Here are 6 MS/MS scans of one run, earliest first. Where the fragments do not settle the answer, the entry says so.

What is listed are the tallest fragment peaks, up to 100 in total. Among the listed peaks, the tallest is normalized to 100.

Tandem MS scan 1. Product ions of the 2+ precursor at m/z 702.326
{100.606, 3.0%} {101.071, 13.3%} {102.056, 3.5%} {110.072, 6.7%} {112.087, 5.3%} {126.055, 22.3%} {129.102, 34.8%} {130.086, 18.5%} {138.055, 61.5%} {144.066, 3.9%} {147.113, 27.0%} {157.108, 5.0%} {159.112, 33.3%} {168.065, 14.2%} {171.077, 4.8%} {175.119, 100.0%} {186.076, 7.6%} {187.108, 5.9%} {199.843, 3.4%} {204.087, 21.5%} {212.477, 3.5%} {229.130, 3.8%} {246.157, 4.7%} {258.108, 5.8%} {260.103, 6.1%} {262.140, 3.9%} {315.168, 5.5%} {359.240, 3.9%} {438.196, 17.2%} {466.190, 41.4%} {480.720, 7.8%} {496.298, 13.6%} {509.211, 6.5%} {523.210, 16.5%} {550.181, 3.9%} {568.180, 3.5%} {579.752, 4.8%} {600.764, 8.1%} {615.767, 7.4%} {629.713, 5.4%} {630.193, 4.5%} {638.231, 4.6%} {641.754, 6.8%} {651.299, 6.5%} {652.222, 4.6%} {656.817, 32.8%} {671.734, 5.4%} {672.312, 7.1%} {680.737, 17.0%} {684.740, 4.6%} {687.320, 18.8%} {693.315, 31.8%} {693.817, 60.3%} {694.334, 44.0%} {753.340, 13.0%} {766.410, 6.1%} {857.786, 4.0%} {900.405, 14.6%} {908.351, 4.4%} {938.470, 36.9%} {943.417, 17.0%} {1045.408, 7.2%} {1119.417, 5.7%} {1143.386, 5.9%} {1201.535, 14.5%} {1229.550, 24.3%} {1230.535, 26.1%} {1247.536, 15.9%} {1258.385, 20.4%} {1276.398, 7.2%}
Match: SVQEPANC(cam)HLAR and a sodium ion in place of a proton (+21.982 Da), position not fixed by the fragments
Match confidence: 90%
Alternatives: none close
From protein: Serotransferrin (TF, F7DHR8)
Fragment ions: 175.119 = y1, 693.817 = prec-NH3^2, 466.190 = b4, 938.470 = y8, 159.112 = a2, 693.315 = prec-H2O^2, 438.196 = a4, 523.210 = b9^2, 496.298 = y4, 101.071 = immonium Q, 753.340 = y6-NH3, 600.764 = y10-NH3^2, 1045.408 = b9, 110.072 = immonium H, 187.108 = b2, 315.168 = b3, 112.087 = immonium R-NH3, 157.108 = y1-H2O, 579.752 = b10^2, 246.157 = y2, 908.351 = b8, 359.240 = y3, 229.130 = y2-NH3

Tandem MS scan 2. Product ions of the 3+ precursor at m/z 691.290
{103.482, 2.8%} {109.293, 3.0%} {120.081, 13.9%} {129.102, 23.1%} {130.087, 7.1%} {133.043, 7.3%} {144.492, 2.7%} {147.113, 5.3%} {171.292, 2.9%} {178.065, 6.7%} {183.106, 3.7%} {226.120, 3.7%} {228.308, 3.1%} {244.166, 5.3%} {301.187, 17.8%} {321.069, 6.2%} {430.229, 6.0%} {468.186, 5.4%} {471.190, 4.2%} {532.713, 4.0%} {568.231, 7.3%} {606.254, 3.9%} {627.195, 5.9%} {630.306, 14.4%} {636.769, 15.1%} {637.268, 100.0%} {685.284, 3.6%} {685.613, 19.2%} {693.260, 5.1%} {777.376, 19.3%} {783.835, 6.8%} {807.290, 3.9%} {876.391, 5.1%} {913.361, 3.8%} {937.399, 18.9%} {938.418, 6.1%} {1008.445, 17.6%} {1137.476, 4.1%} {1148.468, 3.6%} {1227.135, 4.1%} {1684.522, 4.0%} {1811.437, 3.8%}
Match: C(cam)C(cam)K(cam)ADDKEAC(cam)FAEEGPK
Match confidence: 60%
Alternatives: C(cam)C(cam)KADDK(cam)EAC(cam)FAEEGPK, probability 10%; anything else, probability 30%
Fragment ions, assuming the first: 129.102 = y1-H2O, 777.376 = y7, 685.613 = prec-NH3^3, 937.399 = y8, 301.187 = y3, 1008.445 = y9, 630.306 = y6, 120.081 = immonium F, 133.043 = a1, 568.231 = b9^2, 130.087 = y1-NH3, 783.835 = y14^2, 321.069 = b2, 430.229 = y4, 468.186 = b7^2, 147.113 = y1, 244.166 = y2, 876.391 = y15^2, 1137.476 = y10, 532.713 = b8^2, 807.290 = b6, 685.284 = prec-H2O^3

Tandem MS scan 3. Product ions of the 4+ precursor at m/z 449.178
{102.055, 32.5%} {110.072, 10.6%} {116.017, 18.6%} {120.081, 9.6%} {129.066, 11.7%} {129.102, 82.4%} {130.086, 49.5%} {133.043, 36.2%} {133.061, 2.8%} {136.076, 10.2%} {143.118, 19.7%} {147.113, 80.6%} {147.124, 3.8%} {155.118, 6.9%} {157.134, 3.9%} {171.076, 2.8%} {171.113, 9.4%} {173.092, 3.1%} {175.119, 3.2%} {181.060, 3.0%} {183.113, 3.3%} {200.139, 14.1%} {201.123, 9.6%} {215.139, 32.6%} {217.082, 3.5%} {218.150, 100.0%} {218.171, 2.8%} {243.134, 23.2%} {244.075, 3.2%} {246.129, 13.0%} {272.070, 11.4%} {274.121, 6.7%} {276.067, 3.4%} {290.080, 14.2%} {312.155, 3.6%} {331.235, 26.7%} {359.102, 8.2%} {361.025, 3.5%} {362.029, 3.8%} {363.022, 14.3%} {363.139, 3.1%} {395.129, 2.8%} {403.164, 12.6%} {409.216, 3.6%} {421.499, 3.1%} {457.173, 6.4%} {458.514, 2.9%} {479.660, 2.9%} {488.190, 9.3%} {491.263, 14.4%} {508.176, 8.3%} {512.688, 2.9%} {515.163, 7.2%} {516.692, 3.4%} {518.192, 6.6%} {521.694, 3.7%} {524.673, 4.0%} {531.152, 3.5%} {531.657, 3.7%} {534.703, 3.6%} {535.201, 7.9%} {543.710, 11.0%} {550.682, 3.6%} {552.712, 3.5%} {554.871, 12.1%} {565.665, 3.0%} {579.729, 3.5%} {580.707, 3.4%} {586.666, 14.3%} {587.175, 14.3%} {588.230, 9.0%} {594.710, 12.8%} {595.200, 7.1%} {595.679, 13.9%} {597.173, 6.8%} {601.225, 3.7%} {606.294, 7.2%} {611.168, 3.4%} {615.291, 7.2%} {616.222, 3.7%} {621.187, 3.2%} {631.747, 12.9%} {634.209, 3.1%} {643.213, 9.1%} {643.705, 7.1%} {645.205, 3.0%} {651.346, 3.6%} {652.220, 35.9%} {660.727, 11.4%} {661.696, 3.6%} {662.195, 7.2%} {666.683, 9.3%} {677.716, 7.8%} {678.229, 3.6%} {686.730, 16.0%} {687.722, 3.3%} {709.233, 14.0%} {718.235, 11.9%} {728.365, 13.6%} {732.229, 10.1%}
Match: IEC(cam)ESAETTEDC(cam)IAK with a calcium ion in place of two protons (+37.947 Da) (unlocalised)
Match confidence: 90%
Alternatives: none close
Fragment ions: 218.150 = y2, 129.102 = y1-H2O, 147.113 = y1, 130.086 = y1-NH3, 133.043 = immonium C(cam), 215.139 = a2, 102.055 = immonium E, 331.235 = y3, 243.134 = b2, 491.263 = y4, 200.139 = y2-H2O, 631.747 = y11^2, 403.164 = b3, 543.710 = y9-H2O^2, 201.123 = y2-NH3, 588.230 = y10^2, 606.294 = y5, 518.192 = EDC(cam)I internal, 601.225 = b5-H2O, 552.712 = y9^2

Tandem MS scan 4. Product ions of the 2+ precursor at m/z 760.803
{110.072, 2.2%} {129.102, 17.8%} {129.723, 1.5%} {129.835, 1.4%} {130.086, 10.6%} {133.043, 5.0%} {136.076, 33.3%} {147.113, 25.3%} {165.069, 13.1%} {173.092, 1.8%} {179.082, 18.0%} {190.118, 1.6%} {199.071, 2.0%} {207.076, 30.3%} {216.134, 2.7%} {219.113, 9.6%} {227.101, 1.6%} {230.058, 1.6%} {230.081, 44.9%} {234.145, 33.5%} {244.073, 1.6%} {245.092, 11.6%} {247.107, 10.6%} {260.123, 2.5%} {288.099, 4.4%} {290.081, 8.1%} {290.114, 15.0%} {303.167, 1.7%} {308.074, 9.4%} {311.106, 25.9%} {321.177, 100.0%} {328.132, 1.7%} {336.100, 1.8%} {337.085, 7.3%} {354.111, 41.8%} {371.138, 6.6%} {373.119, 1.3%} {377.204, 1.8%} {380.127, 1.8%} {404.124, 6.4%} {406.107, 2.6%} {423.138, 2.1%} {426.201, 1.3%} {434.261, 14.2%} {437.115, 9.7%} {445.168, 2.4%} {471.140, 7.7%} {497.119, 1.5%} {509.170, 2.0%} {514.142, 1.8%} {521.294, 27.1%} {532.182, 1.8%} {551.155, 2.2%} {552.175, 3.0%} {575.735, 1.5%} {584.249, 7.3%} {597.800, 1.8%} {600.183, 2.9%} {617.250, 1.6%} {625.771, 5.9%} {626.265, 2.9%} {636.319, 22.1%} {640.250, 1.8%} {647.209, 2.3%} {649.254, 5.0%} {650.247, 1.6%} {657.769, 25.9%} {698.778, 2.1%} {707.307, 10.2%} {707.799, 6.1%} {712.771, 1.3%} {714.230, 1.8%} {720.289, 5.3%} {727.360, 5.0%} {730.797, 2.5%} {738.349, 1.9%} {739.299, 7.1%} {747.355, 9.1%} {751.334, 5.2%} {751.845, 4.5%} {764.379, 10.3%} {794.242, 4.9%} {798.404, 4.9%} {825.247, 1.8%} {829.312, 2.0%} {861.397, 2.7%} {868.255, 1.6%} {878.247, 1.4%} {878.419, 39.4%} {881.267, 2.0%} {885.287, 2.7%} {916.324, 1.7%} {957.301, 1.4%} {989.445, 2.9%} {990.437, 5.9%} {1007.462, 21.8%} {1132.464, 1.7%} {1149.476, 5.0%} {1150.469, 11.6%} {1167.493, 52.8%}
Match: (carb)-YM(ox)C(cam)ENQDSISSK
Match confidence: 30%
Alternatives: anything else, probability 70%
Fragment ions: 321.177 = y3, 1167.493 = y10, 354.111 = b2, 878.419 = y8, 234.145 = y2, 136.076 = immonium Y, 207.076 = b1, 521.294 = y5, 657.769 = y11^2, 147.113 = y1, 636.319 = y6, 1007.462 = y9, 179.082 = a1, 129.102 = y1-H2O, 290.114 = b2-CH4SO, 434.261 = y4, 1150.469 = y10-NH3, 130.086 = y1-NH3, 764.379 = y7, 437.115 = M(ox)C(cam)E internal, 308.074 = M(ox)C(cam) internal, 747.355 = y7-NH3, 290.081 = C(cam)E internal, 584.249 = y10^2, 404.124 = C(cam)EN internal, 990.437 = y9-NH3, 625.771 = y11-CH4SO^2, 1149.476 = y10-H2O, 133.043 = immonium C(cam), 649.254 = y11-NH3^2, 989.445 = y9-H2O, 861.397 = y8-NH3, 885.287 = b6, 216.134 = y2-H2O, 445.168 = NQDS internal, 551.155 = M(ox)C(cam)EN internal, 532.182 = C(cam)ENQ internal, 514.142 = b3, 336.100 = b2-H2O, 303.167 = y3-H2O, 868.255 = b6-NH3, 575.735 = y10-NH3^2

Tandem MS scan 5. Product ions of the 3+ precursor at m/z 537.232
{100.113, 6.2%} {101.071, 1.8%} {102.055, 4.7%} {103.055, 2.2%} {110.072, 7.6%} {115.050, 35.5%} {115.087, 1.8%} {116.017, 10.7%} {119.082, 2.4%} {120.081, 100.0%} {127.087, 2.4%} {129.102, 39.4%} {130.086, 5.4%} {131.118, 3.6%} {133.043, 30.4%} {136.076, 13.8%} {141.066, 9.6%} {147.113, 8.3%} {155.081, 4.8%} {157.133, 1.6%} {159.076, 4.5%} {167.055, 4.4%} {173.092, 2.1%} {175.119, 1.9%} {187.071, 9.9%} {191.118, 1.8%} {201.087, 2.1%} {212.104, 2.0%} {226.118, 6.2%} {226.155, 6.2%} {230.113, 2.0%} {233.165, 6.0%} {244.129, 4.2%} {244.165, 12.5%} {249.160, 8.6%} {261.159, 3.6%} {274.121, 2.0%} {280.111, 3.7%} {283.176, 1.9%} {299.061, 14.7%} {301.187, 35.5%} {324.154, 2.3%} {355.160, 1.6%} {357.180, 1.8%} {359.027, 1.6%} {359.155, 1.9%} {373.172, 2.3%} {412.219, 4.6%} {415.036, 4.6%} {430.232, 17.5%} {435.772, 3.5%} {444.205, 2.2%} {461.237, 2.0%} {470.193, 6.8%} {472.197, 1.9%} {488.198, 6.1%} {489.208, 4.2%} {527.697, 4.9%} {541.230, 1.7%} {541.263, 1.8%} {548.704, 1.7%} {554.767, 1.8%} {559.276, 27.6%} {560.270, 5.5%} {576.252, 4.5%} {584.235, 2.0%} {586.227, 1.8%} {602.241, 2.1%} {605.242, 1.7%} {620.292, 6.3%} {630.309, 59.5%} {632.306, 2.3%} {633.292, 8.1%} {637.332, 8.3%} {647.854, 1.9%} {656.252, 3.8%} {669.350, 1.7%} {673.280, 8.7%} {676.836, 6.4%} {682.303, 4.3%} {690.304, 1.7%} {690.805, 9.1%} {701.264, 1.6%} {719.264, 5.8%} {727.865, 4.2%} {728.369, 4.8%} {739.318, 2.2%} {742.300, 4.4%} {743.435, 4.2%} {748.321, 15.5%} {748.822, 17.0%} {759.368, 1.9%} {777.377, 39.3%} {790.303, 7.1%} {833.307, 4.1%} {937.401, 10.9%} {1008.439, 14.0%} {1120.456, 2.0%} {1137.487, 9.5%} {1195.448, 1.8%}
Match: (carb)-ADDKEAC(cam)FAEEGPK
Match confidence: 85%
Alternatives: anything else, probability 15%
Share of listed intensity explained: 72%
Fragment ions: 120.081 = immonium F, 630.309 = y6, 129.102 = y1-H2O, 777.377 = y7, 301.187 = y3, 115.050 = b1, 133.043 = immonium C(cam), 559.276 = y5, 430.232 = y4, 748.822 = y13^2 M+1, 748.321 = y13^2, 1008.439 = y9, 244.165 = y2, 937.401 = y8, 187.071 = EG internal, 1137.487 = y10, 690.805 = y12^2, 673.280 = b6, 147.113 = y1, 633.292 = y11^2, 226.155 = y2-H2O, 488.198 = DDKE internal, 130.086 = y1-NH3, 155.081 = GP internal, 102.055 = immonium E, 412.219 = y4-H2O, 159.076 = EG-CO internal, 682.303 = y12-NH3^2, 244.129 = DK internal, 833.307 = b7, 656.252 = b6-NH3, 127.087 = GP-CO internal, 373.172 = DKE internal, 739.318 = y13-H2O^2, 444.205 = DKEA internal, 602.241 = b5, 201.087 = EA internal, 173.092 = EA-CO internal, 1120.456 = y10-NH3, 584.235 = b5-H2O, 759.368 = y7-H2O, 283.176 = y3-H2O, 359.155 = DDK internal, 541.263 = y5-H2O, 355.160 = DKE-H2O internal

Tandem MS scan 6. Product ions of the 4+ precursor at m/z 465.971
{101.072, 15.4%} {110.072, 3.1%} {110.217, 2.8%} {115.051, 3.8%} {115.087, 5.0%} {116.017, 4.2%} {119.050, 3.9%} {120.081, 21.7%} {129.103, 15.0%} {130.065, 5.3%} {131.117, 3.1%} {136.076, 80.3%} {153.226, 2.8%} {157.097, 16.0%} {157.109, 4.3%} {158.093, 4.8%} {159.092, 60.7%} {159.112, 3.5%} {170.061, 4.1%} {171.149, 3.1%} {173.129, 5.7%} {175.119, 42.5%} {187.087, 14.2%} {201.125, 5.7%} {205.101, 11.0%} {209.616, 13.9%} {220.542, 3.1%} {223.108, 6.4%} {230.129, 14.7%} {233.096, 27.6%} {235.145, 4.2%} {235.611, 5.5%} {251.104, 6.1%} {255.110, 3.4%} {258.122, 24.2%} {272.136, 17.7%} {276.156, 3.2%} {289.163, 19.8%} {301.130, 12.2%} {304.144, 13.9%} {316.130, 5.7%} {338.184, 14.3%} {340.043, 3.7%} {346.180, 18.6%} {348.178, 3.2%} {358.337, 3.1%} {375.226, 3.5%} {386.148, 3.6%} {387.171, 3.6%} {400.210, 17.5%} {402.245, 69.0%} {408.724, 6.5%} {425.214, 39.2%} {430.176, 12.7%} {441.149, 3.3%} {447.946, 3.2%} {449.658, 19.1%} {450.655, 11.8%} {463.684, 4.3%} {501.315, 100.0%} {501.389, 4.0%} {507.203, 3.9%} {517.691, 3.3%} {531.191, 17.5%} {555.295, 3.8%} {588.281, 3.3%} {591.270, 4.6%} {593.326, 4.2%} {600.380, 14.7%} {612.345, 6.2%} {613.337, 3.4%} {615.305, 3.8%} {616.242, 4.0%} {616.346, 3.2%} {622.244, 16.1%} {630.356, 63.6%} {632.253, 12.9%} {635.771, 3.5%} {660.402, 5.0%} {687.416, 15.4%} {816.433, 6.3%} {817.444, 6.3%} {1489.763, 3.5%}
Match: RM(ox)PC(cam)AEDYLSVVLNR plus a sodium ion in place of a proton (+21.982 Da), site not determined
Match confidence: 90%
Alternatives: none close
Fragment ions: 501.315 = y4, 136.076 = immonium Y, 402.245 = y3, 175.119 = y1, 289.163 = y2, 449.658 = b7^2, 272.136 = y2-NH3, 531.191 = b8^2, 622.244 = b10-H2O^2, 687.416 = y6, 600.380 = y5, 304.144 = b2, 632.253 = b5, 201.125 = LS internal, 173.129 = LS-CO internal, 158.093 = y1-NH3, 157.109 = y1-H2O, 615.305 = y10^2, 441.149 = b7-NH3^2

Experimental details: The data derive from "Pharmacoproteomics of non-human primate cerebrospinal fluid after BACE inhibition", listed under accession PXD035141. Sample species: Macaca mulatta. Sample details: material: cerebrospinal fluid. enzyme=trypsin. Spectra from Q Exactive, fragmentation method HCD.